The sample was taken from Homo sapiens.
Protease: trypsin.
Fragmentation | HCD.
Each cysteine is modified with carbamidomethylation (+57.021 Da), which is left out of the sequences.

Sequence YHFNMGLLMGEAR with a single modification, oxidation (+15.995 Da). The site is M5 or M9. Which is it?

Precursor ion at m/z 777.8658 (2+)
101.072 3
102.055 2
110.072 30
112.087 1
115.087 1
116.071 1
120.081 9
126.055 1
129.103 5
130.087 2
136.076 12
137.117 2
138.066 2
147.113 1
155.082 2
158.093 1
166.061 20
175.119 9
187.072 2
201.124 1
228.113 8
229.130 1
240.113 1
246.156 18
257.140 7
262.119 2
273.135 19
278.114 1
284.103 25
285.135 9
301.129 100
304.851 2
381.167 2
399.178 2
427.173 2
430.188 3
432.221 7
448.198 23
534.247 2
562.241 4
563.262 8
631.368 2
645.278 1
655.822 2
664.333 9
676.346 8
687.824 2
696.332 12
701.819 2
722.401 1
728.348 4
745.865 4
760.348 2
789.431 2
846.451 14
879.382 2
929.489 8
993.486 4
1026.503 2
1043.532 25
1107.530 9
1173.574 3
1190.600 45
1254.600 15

The peptide is YHFNM[+15.9949]GLLMGEAR; the site is M5. A fit to y5 at 563.262, y6 at 676.346 and y8 at 846.451 is obtained with M5 and not with M9.

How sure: 99%
Labelled peaks:
102.055,immonium E
110.072,immonium H
112.087,immonium R-NH3
120.081,immonium F
136.076,immonium Y
158.093,y1-NH3
175.119,y1
187.072,int GE
229.130,y2-NH3
246.156,y2
257.140,int HF-CO
262.119,int FN
273.135,a2
285.135,int HF
301.129,b2
399.178,int HFN
430.188,b3-H2O
432.221,y4
448.198,b3
534.247,a4
562.241,b4
563.262,y5
645.278,b5-CH4SO
664.333,y12-CH4SO++
676.346,y6
687.824,y12-NH3++
696.332,y12++
745.865,precursor-CH4SO++
789.431,y7
846.451,y8
879.382,b7
929.489,y9-CH4SO
993.486,y9
1043.532,y10-CH4SO
1107.530,y10
1190.600,y11-CH4SO
1254.600,y11